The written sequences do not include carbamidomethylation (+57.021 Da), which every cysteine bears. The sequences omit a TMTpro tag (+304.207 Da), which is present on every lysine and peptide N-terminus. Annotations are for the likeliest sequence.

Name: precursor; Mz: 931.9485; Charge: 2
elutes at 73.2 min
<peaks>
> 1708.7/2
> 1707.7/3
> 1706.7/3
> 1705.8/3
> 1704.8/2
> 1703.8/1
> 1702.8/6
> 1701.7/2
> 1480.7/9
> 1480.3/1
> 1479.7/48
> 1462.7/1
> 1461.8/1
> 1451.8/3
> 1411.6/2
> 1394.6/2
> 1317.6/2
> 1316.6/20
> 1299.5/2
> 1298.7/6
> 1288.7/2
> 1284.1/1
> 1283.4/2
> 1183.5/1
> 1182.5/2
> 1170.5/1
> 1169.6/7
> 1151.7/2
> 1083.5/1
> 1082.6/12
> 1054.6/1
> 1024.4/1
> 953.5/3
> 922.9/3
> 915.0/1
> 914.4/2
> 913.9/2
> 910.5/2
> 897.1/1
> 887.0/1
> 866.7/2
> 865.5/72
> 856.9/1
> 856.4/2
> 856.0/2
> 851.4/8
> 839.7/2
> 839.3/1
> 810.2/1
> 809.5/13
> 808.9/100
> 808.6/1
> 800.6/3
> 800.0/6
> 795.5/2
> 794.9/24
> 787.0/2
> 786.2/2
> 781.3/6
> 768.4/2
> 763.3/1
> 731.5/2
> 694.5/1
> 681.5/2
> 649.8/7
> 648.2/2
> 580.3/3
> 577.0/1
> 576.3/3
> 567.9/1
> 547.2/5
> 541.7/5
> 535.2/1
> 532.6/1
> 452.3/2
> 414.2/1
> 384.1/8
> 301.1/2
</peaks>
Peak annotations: 384.1 -> y3, 547.2 -> y4, 781.3 -> y6, 1283.4 -> y11, 1411.6 -> y12, 580.3 -> b2, 681.5 -> b3, 953.5 -> b6, 1082.6 -> b7, 1169.6 -> b8, 1316.6 -> b9, 1479.7 -> b10, 808.9 -> b11²⁺, 865.5 -> b12²⁺, 1151.7 -> b8-H2O, 1298.7 -> b9-H2O, 1451.8 -> a10, 922.9 -> prec-H2O²⁺, 1083.5 -> b7 iso1, 1170.5 -> b8 iso1, 1299.5 -> b9-H2O iso1, 1317.6 -> b9 iso1
Interpretation: FQTSANESFYHID, 99%
Precursor error: +0.9 ppm; Explained intensity: 66%; Protein's organism: Streptomyces formicae; Precursor neutral mass: 1861.882 Da; Order not shown by the fragments: S4-N6

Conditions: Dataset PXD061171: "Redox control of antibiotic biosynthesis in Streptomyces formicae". Biological source: Streptomyces formicae. Conditions of this sample: material: whole-cell biomass; medium: SFM agar; time: 5 days growth. Protease used: trypsin. MS2 spectra: CID, acquired on Orbitrap Eclipse. Fragment m/z values are accurate only to about 0.5.